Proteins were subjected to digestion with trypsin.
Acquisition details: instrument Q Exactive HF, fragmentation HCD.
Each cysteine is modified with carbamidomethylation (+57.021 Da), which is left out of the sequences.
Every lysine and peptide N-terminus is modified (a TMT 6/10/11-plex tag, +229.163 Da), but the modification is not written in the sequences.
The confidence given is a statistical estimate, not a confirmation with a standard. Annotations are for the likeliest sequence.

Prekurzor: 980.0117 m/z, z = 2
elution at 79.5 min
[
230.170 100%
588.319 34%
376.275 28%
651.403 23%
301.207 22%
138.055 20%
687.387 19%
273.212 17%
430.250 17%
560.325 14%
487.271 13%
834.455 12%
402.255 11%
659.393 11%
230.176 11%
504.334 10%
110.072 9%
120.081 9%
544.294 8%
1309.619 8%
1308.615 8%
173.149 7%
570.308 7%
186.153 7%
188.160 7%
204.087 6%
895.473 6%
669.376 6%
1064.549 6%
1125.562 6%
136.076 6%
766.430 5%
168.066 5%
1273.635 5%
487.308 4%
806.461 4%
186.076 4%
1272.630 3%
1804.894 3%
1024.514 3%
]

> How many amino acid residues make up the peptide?
The peptide is 13 residues long.

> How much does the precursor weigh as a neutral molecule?
By the relation M = (m/z − 1.00728) × 2, M is 1958.009 Da.

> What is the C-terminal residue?
K = lysine.

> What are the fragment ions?
- 376.275: y1 +K
- 504.334: y2 +Q
- 651.403: y3 +F
- 766.430: y4 +D
- 895.473: y5 +E
- 1024.514: y6 +E
- 1125.562: y7 +T
- 1272.630: y8 +F
- 301.207: b1 +A
- 430.250: b2 +E
- 487.271: b3 +G
- 588.319: b4 +T
- 687.387: b5 +V
- 834.455: b6 +F
- 1064.549: b8 +TE
- 1308.615: b10 +ED
- 487.308: y2-NH3
- 570.308: b4-H2O
- 669.376: b5-H2O
- 273.212: a1
- 402.255: a2
- 560.325: a4
- 659.393: a5
- 806.461: a6
- 120.081: Imm-F
- 230.170: tag ion
- 1273.635: y8+i
- 1309.619: b10+i

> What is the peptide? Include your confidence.
AEGTVFTEEDFQK (confidence 99%)

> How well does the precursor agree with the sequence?
The calculated m/z equals 980.0092; accordingly, the error equals +2.5 ppm.

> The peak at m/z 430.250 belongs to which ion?
The peak at m/z 430.250 comes from b2, that is, the first 2 residues (AE), charge 1+.

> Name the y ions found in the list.
y1, y2, y3, y4, y5, y6, y7 and y8.

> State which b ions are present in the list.
b1, b2, b3, b4, b5, b6, b8 and b10.